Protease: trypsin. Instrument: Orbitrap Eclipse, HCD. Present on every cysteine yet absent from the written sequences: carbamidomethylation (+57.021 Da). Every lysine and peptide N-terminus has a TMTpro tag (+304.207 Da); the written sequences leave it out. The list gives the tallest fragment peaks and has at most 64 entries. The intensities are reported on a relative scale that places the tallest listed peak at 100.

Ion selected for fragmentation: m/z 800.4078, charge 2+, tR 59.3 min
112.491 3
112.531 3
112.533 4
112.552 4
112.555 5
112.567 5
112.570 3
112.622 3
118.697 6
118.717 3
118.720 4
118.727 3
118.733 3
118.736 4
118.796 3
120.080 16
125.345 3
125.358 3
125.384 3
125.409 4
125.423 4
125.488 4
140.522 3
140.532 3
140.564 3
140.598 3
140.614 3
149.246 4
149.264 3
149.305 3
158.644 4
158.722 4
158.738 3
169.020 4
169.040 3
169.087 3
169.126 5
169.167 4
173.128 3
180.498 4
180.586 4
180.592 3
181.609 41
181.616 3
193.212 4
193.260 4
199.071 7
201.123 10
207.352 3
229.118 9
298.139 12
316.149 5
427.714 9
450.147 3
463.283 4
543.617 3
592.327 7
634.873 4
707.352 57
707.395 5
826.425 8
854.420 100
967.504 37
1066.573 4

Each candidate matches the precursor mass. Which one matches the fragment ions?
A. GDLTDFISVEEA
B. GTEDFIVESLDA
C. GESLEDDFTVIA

B

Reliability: confident
Ions assigned:
ion	m/z
b2	463.283
b3	592.327
b4	707.352
b5	854.420
b6	967.504
b7	1066.573
a5	826.425
internal-SL-CO	173.128
internal-SL	201.123
internal-VE	229.118
internal-VES-H2O	298.139
internal-VES	316.149
imm F	120.080